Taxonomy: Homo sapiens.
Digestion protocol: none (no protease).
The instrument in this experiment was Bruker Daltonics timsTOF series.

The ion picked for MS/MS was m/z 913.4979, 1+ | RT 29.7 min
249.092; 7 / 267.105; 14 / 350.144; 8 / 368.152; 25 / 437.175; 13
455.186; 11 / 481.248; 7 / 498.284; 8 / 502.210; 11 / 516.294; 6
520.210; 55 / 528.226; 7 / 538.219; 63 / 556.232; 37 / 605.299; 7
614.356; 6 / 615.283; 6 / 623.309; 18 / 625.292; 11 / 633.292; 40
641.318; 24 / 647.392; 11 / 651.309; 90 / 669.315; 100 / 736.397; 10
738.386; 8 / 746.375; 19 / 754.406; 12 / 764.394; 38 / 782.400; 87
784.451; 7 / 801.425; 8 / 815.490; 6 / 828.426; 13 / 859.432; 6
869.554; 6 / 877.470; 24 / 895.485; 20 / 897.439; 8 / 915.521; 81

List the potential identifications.
EHTSTLLL (firm)

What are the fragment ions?
y6 647.392, y7 784.451, b2 267.105, b3 368.152, b4 455.186, b5 556.232, b6 669.315, b7 782.400, b4-18 437.175, b5-18 538.219, b6-18 651.309, b7-18 764.394, a6 641.318, a7 754.406, parent-18 895.485

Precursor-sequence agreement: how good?
The calculated m/z equals 913.4989; accordingly, the error equals -1.1 ppm.

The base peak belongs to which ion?
Peak at m/z 669.315, assigned b6: the first 6 residues (EHTSTL), charge 1+.